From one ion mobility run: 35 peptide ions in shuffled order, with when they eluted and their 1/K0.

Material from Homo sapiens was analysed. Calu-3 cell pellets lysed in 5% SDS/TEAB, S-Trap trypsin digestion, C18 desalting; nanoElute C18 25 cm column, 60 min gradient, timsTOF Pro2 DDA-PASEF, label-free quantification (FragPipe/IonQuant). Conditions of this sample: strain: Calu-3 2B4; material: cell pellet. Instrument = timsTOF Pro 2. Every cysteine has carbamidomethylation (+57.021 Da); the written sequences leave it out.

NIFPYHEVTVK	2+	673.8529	30.4	0.953
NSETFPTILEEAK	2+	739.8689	39.9	0.986
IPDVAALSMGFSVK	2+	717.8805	47.1	0.998
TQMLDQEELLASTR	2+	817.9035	37.6	1.047
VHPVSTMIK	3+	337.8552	15.7	0.738
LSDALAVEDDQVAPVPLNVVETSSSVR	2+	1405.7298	47.8	1.420
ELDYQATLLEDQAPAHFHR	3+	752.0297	36.6	0.927
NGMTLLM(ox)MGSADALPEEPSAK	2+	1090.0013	43.1	1.215
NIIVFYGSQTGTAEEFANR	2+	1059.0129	42.3	1.175
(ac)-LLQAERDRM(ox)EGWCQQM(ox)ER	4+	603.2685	38.5	0.871
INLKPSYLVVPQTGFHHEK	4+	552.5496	32.6	0.829
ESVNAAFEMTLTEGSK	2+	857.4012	40.0	1.062
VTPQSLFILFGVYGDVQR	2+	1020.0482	55.6	1.186
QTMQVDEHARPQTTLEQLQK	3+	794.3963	26.6	0.953
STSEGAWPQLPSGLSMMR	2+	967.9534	46.7	1.125
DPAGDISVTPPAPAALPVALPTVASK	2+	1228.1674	50.2	1.306
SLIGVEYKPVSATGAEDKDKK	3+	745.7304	23.8	1.004
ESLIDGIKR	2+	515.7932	23.6	0.852
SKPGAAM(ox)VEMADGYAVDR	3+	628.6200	25.1	0.866
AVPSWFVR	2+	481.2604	37.1	0.817
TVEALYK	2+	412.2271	18.2	0.746
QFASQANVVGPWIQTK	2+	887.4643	40.3	1.125
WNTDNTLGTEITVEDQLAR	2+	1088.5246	43.2	1.188
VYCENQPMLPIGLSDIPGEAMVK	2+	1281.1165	50.7	1.334
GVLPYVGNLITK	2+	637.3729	44.9	0.950
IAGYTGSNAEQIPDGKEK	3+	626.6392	37.5	0.856
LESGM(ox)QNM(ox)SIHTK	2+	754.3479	10.1	0.999
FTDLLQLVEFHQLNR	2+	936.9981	49.5	1.184
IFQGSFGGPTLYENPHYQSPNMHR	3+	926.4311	35.4	1.040
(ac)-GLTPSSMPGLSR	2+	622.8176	27.3	0.912
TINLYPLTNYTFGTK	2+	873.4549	47.0	1.084
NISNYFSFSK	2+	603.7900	38.3	0.891
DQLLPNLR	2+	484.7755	35.8	0.833
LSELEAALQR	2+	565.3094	35.3	0.868
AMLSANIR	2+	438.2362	22.9	0.788